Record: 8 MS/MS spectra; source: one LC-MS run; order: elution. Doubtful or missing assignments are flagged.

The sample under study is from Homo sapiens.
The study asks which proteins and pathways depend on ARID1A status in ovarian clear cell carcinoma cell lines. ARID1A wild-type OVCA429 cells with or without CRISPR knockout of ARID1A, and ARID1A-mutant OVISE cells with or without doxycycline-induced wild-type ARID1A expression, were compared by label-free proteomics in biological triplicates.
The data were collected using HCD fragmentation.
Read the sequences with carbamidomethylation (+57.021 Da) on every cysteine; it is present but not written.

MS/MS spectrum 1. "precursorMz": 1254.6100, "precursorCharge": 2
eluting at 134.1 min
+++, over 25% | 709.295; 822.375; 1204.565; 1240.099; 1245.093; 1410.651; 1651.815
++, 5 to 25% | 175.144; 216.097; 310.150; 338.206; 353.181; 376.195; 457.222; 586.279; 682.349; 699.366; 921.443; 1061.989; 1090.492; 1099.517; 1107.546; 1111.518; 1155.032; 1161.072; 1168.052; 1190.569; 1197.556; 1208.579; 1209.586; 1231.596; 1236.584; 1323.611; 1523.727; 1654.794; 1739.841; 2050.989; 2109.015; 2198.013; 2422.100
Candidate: EIRELQSQISDTSVVLSMDNSR via the M+1 peak (possible); else EIRELQSQ[Deamidated]ISDTSVVLSMDNSR (unlikely); else EIRELQ[Deamidated]SQISDTSVVLSMDNSR (unlikely)
Peak labels, assuming the first: y3 at 376.195, y6 at 709.295, y7 at 822.375, y8 at 921.443, y10 at 1107.546, y11 at 1208.579, y12 at 1323.611, y13 at 1410.651, y14 at 1523.727, y15 at 1651.815, y19 at 2109.015, y11-H2O at 1190.569, internal-QS at 216.097, y11 iso1 at 1209.586

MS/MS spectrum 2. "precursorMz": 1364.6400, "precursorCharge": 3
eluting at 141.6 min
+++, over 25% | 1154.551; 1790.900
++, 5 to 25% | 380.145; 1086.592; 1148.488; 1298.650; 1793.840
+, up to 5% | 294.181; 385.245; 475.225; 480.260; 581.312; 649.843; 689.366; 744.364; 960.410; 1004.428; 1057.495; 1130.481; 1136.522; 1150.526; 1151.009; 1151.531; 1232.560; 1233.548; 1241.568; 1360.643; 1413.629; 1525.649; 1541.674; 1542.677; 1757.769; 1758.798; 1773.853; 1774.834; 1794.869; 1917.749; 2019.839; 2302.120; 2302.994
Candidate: [Carbamyl]-YVALDFEQEMATAASSSSLEKSYELPDGQVITIGNER (possible)
Peak labels: y4 at 475.225, y6 at 689.366, y10 at 1086.592, y12 at 1298.650, y12^2 at 649.843, y16 at 1790.900, b16 at 1757.769, b21^2 at 1151.531, y16-NH3 at 1773.853, internal-SYE at 380.145, internal-ITIG at 385.245

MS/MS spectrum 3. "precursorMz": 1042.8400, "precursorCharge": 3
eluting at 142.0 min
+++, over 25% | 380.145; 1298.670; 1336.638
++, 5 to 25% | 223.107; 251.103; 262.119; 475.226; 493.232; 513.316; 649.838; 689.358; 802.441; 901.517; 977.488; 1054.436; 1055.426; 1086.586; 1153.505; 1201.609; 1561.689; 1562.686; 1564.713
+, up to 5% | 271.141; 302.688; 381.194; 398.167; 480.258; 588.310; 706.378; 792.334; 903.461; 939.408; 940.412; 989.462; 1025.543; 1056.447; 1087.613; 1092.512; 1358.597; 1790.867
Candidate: [Carbamyl]-EMATAASSSSLEKSYELPDGQVITIGNER (probable)
Peak labels: y4 at 475.226, y5 at 588.310, y6 at 689.358, y7 at 802.441, y8 at 901.517, y10 at 1086.586, y11 at 1201.609, y12 at 1298.670, y12^2 at 649.838, y13^2 at 706.378, internal-SYE at 380.145, internal-PDGQ at 398.167, internal-SYEL at 493.232

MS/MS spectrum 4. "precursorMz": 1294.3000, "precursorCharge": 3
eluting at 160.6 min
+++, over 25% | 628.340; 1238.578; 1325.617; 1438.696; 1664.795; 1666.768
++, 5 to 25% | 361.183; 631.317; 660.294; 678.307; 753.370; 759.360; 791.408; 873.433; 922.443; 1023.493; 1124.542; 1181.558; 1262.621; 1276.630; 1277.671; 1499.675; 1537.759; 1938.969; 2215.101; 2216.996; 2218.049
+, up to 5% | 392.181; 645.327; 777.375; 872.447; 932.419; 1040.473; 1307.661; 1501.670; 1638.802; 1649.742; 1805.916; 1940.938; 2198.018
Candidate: YNSIM[Oxidation]KCDIDIRKDLYANNVLSGGTTMYPGIADR (probable)
Peak labels: y3 at 361.183, y6 at 628.340, y7 at 791.408, y8 at 922.443, y9 at 1023.493, y10 at 1124.542, y11 at 1181.558, y12 at 1238.578, y13 at 1325.617, y14 at 1438.696, y15 at 1537.759, b6 at 753.370, b29-H2O^2 at 1666.768, prec^2 at 1940.938, internal-DLY at 392.181

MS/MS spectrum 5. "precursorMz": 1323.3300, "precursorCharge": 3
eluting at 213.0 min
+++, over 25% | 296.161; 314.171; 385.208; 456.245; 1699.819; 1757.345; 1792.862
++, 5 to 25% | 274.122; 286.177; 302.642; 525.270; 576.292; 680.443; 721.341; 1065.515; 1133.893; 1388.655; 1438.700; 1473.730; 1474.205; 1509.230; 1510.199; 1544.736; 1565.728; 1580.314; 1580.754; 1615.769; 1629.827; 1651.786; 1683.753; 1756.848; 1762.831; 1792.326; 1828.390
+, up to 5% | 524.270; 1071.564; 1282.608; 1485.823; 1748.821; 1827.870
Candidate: [Acetyl]-ATVAANPAAAAAAVAAAAAVTEDREPQHEELPGLDSQWR (probable)
Peak labels: y4 at 576.292, y9 at 1071.564, y25^2 at 1388.655, y27^2 at 1473.730, y28^2 at 1509.230, y29^2 at 1544.736, y31^2 at 1615.769, y33^2 at 1699.819, y34^2 at 1756.848, y36^2 at 1827.870, b3 at 314.171, b4 at 385.208, b5 at 456.245, b3-H2O at 296.161, b8-NH3 at 721.341, b20-NH3 at 1629.827, a3 at 286.177, y34^2 iso1 at 1757.345

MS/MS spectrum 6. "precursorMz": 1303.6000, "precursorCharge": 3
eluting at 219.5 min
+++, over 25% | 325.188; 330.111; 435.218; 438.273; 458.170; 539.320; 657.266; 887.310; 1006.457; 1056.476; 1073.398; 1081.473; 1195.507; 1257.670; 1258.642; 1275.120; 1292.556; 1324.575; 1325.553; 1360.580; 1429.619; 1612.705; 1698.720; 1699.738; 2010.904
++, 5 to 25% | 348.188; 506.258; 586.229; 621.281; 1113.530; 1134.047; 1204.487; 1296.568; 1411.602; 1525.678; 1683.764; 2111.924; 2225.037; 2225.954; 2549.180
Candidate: EAM[Oxidation]QQADDWLGVPQVITPEEIIHPDVDEHSVMTY (possible)
Peak labels: y10 at 1195.507, y11 at 1292.556, y12 at 1429.619, y17 at 2010.904, y18 at 2111.924, y18^2 at 1056.476, y19 at 2225.037, y22 at 2549.180, y22^2 at 1275.120, b10 at 1204.487, b12 at 1360.580, y12-H2O at 1411.602, b3-H2O at 330.111, b4-H2O at 458.170, b5-H2O at 586.229, b6-H2O at 657.266, b8-H2O at 887.310, b9-H2O at 1073.398, internal-VPQ at 325.188, internal-PQVI at 438.273, internal-PQVIT at 539.320

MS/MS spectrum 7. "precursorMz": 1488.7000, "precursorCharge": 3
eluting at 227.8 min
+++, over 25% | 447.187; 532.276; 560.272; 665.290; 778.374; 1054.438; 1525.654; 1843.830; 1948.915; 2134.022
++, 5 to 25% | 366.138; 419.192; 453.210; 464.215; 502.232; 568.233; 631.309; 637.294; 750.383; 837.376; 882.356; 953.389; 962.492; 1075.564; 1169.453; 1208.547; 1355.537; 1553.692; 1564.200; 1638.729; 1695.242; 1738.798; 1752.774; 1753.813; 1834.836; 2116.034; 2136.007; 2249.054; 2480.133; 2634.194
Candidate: AFPGEYIPTVFDNYSANVMVDGKPVNLGLWDTAGQEDYDR (probable)
Peak labels: y3 at 453.210, y4 at 568.233, y7 at 882.356, y8 at 953.389, y9 at 1054.438, y10 at 1169.453, y11 at 1355.537, y13 at 1525.654, y14 at 1638.729, y15 at 1752.774, y17 at 1948.915, y19 at 2134.022, y20 at 2249.054, y28^2 at 1564.200, y30^2 at 1695.242, y33^2 at 1843.830, b5 at 502.232, b6 at 665.290, b7 at 778.374, b10 at 1075.564, y16-NH3 at 1834.836, y19-H2O at 2116.034, a6 at 637.294, a7 at 750.383, internal-PGEY at 447.187, internal-PGEYI at 560.272

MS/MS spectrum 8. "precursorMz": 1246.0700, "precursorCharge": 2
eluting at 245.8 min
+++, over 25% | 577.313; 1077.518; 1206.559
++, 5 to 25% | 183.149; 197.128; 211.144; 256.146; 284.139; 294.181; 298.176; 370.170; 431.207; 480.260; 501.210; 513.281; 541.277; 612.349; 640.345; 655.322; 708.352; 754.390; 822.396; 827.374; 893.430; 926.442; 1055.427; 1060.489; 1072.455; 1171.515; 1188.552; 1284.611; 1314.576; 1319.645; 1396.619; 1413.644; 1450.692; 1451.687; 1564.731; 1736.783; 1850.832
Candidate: VPISGWNGDNMLEPSANMPWFK via the M+1 peak (probable)
Peak labels: y2 at 294.181, y3 at 480.260, y4 at 577.313, y5 at 708.352, y6 at 822.396, y7 at 893.430, y9 at 1077.518, y10 at 1206.559, y11 at 1319.645, y12 at 1450.692, y13 at 1564.731, y15 at 1736.783, y16 at 1850.832, b2 at 197.128, b6 at 640.345, b7 at 754.390, b9 at 926.442, b11 at 1171.515, b12 at 1284.611, b13 at 1413.644, y9-NH3 at 1060.489, y10-H2O at 1188.552, b13-NH3 at 1396.619, a6 at 612.349, internal-PI-CO at 183.149, internal-PI at 211.144, internal-PW-CO at 256.146, internal-PW at 284.139, internal-PIS at 298.176, internal-PSAN at 370.170, internal-PWF at 431.207, internal-PSANM at 501.210, internal-PISGW at 541.277, internal-PISGWN at 655.322, y12 iso1 at 1451.687